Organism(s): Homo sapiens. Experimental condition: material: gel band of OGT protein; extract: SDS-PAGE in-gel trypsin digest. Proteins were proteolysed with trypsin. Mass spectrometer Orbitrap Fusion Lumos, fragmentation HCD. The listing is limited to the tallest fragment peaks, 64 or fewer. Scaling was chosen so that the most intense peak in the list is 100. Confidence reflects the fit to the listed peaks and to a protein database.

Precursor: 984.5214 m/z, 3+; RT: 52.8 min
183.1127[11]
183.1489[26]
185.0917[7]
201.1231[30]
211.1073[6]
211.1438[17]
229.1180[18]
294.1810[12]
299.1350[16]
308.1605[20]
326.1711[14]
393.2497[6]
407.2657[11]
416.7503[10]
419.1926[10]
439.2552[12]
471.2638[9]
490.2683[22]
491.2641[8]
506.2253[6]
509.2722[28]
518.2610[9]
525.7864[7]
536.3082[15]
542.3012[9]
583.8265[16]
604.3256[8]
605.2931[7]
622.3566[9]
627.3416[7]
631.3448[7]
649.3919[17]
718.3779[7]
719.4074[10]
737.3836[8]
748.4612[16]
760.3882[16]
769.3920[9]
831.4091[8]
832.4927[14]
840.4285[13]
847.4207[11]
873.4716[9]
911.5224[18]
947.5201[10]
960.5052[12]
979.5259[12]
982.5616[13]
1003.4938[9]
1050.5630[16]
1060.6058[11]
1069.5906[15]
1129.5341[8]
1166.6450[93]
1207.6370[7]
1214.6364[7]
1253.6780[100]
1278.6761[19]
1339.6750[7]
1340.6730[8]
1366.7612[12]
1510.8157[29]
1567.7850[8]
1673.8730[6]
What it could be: {"EVPLPSNPILM[+15.9949]AYGSISPSAYVLEIFK": "almost certain, 99%"}
Elemental formula: C138H215N29O40S | Calculated monoisotopic mass: 2950.5402 Da | Mass error: +0.7 ppm | Matched intensity: 74% | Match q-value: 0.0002 | From protein: WD repeat-containing protein 3 (WDR3, Q9UNX4) | Protein positions: 787-813 | Protein's organism: Homo sapiens | Measured neutral mass: 2950.542 Da | Order not shown by the fragments: E1-V2, S6-N7, P8-I9, G14-S15, L23-E24, F26-K27
Peak labels:
294.1810  y2 +FK
407.2657  y3 +I
649.3919  y5 +LE
748.4612  y6 +V
911.5224  y7 +Y
982.5616  y8 +A
1069.5906  y9 +S
1166.6450  y10 +P
583.8265  y10^2
1253.6780  y11 +S
627.3416  y11^2
1366.7612  y12 +I
1510.8157  y14 +GS
1673.8730  y15 +Y
229.1180  b2 +EV
326.1711  b3 +P
439.2552  b4 +L
536.3082  b5 +P
737.3836  b7 +SN
947.5201  b9 +PI
1060.6058  b10 +L
1207.6370  b11 +M[+15.9949]
1278.6761  b12 +A
1050.5630  y19-H2O^2
211.1073  b2-H2O
308.1605  b3-H2O
1567.7850  b15-H2O
201.1231  a2
183.1489  internal PL-CO
185.0917  internal PS
211.1438  internal PL
299.1350  internal PSN
419.1926  internal PSAY
471.2638  internal PILM[+15.9949]
509.2722  internal PLPSN
518.2610  internal PSAYV
542.3012  internal PILM[+15.9949]A
622.3566  internal PSNPIL
631.3448  internal PSAYVL